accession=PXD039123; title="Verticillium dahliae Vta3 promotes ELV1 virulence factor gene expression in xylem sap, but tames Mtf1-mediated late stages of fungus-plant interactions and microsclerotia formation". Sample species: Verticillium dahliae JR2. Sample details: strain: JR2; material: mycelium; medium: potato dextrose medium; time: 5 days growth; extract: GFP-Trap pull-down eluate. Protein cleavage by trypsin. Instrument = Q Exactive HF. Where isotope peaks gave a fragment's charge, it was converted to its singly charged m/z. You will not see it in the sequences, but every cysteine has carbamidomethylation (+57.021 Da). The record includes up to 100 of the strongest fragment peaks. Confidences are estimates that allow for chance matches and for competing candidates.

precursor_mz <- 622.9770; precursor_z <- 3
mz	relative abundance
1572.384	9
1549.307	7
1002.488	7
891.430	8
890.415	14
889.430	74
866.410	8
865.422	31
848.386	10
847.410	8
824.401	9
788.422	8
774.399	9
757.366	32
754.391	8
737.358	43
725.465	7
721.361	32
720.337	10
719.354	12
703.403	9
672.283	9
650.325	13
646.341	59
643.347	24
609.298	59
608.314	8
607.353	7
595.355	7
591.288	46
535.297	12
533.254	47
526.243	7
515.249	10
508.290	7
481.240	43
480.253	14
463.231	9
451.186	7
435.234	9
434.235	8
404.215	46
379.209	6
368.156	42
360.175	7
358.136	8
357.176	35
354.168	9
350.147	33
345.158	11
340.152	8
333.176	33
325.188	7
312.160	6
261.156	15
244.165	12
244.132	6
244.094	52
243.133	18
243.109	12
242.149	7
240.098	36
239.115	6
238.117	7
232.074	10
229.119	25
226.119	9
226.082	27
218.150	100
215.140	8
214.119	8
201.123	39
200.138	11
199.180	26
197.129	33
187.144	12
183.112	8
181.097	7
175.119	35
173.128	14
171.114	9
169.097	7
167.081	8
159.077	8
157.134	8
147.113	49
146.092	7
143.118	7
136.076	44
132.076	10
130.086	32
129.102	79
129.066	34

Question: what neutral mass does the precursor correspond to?
The expression (m/z − 1.00728) × 3 evaluates to 1865.909 Da.

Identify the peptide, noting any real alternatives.
#1 ETHLQQQIDQLEADAK | 99%

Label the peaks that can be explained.
y1	147.113
y2	218.150
y3	333.176
y4	404.215
y5	533.254
y6	646.341
y7	774.399
y8	889.430
b3	368.156
b4	481.240
b5	609.298
b6	737.358
b7	865.422
y1-H2O	129.102
y1-NH3	130.086
y2-H2O	200.138
y2-NH3	201.123
y5-H2O	515.249
y7-NH3	757.366
b3-H2O	350.147
b4-H2O	463.231
b5-H2O	591.288
b6-H2O	719.354
b6-NH3	720.337
b6-H2O²⁺	360.175
b7-H2O	847.410
b7-NH3	848.386
int(LE-CO)	215.140
int(ID)	229.119
int(TH)	239.115
int(LQ)	242.149
int(LE)	243.133
int(DQ)	244.094
int(QID)	357.176
int(HLQ)	379.209
int(THLQ)	480.253